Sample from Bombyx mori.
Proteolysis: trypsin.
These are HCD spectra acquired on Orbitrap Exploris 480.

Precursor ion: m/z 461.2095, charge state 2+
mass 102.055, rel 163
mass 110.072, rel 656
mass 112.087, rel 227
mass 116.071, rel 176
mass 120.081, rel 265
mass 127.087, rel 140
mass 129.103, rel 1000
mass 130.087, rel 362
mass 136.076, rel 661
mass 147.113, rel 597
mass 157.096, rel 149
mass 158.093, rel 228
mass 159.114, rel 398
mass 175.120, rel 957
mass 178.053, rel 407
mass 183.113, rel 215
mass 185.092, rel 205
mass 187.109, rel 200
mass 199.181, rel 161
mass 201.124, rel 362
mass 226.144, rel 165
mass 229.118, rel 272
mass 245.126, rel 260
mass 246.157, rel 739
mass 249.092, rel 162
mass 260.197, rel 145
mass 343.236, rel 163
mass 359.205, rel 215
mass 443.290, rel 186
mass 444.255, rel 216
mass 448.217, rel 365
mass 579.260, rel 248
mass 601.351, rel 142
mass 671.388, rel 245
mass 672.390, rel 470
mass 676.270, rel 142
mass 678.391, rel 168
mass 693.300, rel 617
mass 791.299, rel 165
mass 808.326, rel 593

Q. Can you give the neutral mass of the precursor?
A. Computed: 920.404 Da. Method: (m/z − 1.00728) × 2.

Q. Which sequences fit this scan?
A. LN[Deamidated]NMSDAR
P(correct): 99%

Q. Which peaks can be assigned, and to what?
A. 112.09 -> R-NH3 immonium; 158.09 -> y1-NH3; 175.12 -> y1; 201.12 -> a2; 229.12 -> b2; 246.16 -> y2; 448.22 -> y4; 579.26 -> y5; 676.27 -> b6; 693.30 -> y6; 791.30 -> y7-NH3; 808.33 -> y7

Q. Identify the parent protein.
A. Spectrin alpha chain (A0A8R2C711), residues 1383 to 1390; it is shared, with other genes numbering 4.